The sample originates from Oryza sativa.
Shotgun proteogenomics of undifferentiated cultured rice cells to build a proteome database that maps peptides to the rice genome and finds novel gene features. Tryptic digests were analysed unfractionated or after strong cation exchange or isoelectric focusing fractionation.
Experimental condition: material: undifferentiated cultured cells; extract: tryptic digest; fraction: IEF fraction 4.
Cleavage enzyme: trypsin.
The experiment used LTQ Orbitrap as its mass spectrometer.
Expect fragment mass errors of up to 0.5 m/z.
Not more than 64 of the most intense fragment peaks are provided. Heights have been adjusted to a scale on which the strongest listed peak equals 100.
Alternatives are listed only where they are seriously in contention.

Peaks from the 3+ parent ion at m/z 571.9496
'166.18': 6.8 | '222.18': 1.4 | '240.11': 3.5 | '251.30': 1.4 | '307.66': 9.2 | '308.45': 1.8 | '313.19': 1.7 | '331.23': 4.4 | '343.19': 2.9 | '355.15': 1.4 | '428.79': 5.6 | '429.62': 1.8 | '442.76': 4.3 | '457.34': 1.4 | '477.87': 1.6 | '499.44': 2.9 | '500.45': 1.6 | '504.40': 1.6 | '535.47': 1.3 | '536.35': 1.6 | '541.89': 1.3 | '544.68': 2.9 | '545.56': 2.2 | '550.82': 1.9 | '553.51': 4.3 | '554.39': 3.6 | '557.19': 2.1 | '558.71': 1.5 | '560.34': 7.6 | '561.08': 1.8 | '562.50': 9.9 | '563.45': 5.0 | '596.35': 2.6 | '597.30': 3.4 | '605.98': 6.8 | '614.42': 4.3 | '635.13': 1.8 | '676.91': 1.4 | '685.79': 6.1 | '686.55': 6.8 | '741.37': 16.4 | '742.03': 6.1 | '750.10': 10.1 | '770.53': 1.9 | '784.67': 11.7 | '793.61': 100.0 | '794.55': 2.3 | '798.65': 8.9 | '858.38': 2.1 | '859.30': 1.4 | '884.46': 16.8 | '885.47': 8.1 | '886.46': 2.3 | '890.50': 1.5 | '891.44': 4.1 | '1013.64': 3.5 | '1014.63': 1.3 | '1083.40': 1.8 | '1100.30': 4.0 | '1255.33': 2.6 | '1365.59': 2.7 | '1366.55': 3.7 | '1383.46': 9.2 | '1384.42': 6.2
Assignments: 331.23: y2 +RR, 166.18: y2++, 614.42: y5 +PAD, 307.66: y5++, 428.79: y7++ +LE, 557.19: y9++ +QE, 605.98: y10++ +P, 685.79: y11++ +C[+57.0215], 750.10: y12++ +Q, 793.61: y13++ +S, 858.38: b7, 1100.30: b9 +LE, 1383.46: b12 +PAD, 596.35: y5-H2O, 1365.59: b12-H2O, 1366.55: b12-NH3, 784.67: y13-H2O++ or y13-NH3++, 859.30: b7 isotope, 1384.42: b12 isotope
Putative peptide: KSQC[+57.0215]PQELEPADRR
P(correct): 99%
Also possible: none in contention
Molecular formula: C69H116N24O25S
Theoretical neutral mass: 1712.8264 Da
Mass error: +0.3 ppm
Share of listed intensity explained: 55%
Cleavages seen: 8 of 13
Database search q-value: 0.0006
Precursor neutral mass: 1712.827 Da